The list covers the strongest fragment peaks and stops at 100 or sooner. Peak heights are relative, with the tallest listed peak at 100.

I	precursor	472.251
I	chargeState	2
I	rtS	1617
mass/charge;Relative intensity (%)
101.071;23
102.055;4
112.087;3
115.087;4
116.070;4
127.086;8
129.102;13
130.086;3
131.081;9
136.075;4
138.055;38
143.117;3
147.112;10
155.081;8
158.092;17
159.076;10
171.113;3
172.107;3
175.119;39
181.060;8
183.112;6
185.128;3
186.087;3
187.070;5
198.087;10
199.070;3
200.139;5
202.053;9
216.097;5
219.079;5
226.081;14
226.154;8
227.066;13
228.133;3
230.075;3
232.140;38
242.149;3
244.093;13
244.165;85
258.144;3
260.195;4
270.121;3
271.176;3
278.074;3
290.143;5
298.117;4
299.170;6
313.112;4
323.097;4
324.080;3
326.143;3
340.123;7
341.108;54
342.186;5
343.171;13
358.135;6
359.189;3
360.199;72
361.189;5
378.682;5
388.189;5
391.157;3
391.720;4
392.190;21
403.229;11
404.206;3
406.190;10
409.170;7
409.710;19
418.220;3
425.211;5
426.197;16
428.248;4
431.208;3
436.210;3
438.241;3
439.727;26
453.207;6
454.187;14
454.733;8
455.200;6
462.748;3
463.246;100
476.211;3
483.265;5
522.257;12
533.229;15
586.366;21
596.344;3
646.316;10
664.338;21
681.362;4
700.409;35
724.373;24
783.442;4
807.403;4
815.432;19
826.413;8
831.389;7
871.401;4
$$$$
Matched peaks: y1 +R at 175.119, y2 +G at 232.140, y3 +Q at 360.199, y5 +LI at 586.366, y6 +N at 700.409, y7 +D at 815.432, b2 +QD at 244.093, b3 +N at 358.135, y1-NH3 at 158.092, y3-H2O at 342.186, y3-NH3 at 343.171, b2-H2O at 226.081, b2-NH3 at 227.066, b3-H2O at 340.123, b3-NH3 at 341.108, b4-H2O at 453.207, a1 at 101.071, a2 at 216.097, p-H2O++ at 463.246, internal QG at 186.087, internal NL-CO at 200.139, internal NL at 228.133, internal DN at 230.075, internal IQ at 242.149, internal IQG at 299.170, Imm-R-NH3 at 112.087
Potential peptides: {"QDNLIQGR": "99%"}
Mods: none; Monoisotopic mass: 942.4883 Da; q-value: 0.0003; Measured neutral mass: 942.487 Da; Order not fixed by the main ion series: none

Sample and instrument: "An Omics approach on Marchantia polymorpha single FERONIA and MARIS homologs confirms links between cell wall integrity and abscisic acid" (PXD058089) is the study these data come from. Derived from Marchantia polymorpha. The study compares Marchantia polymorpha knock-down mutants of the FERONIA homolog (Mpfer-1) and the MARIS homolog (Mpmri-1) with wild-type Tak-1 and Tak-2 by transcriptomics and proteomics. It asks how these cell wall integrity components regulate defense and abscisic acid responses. The sample: run type: fraction series; material: thallus with rhizoids; pooled conditions: Tak-1, Tak-2, Mpfer-1, Mpmri-1; extract: strong cation exchange fractionation; fraction: SCX fraction 5. Cleavage enzyme: trypsin. Instrument used: Q Exactive Plus. Fragmentation used: HCD.